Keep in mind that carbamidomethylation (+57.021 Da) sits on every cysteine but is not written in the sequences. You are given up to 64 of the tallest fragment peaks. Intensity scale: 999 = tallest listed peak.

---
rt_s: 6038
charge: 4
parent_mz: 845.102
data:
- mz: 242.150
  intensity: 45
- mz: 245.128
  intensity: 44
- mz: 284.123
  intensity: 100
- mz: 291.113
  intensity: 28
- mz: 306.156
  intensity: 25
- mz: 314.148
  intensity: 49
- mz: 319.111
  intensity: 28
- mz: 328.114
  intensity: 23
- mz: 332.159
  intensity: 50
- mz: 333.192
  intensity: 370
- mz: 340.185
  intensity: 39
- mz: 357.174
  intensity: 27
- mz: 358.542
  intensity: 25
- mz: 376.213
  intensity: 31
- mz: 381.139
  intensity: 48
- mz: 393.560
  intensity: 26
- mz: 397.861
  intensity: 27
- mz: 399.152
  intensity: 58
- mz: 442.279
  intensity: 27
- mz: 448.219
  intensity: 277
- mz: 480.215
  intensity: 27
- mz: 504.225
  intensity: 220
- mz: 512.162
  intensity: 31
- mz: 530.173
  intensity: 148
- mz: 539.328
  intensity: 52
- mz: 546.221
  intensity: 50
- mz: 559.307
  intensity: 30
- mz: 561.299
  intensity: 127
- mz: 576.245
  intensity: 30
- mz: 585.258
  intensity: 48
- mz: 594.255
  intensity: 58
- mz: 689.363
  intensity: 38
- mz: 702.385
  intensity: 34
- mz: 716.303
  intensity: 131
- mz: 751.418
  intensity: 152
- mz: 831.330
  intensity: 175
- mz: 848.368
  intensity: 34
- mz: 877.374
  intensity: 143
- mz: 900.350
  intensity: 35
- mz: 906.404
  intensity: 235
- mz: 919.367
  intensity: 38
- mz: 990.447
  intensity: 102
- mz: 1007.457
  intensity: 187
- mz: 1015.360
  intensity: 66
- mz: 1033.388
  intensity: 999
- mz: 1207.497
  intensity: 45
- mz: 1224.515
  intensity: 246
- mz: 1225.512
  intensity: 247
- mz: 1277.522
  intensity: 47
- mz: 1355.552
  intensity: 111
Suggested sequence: MRSEPDDSDPFSFDGPEIMGCTGCQIDWK (high, 90%)
Theoretical neutral mass: 3376.3781 Da; Bonds covered: 13 of 28; Protein match: Nucleosome assembly protein 1-like 1 (NAP1L1, P55209); Precursor neutral mass: 3376.379 Da
Peak annotations: 242.15 -> int(QI), 245.13 -> int(PF), 284.12 -> int(GPE), 314.15 -> int(PFS-H2O), 328.11 -> int(PDD), 332.16 -> int(PFS), 333.19 -> y2, 340.19 -> int(PEI), 357.17 -> b3-H2O, 399.15 -> int(DGPE), 448.22 -> y3, 504.23 -> b4, 530.17 -> int(PDDSD), 561.30 -> y4, 594.26 -> int(PFSFD), 689.36 -> y5, 716.30 -> b6, 831.33 -> b7, 900.35 -> b8-H2O, 906.40 -> y7, 1007.46 -> y8, 1033.39 -> b9, 1207.50 -> y10-NH3, 1224.52 -> y10, 1225.51 -> y10 isotope, 1277.52 -> b11, 1355.55 -> y11

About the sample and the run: Sample from Homo sapiens. Sample conditions: material: cultured cells; fraction: HILIC fraction 14. Digest: trypsin. Peptides were fragmented with HCD.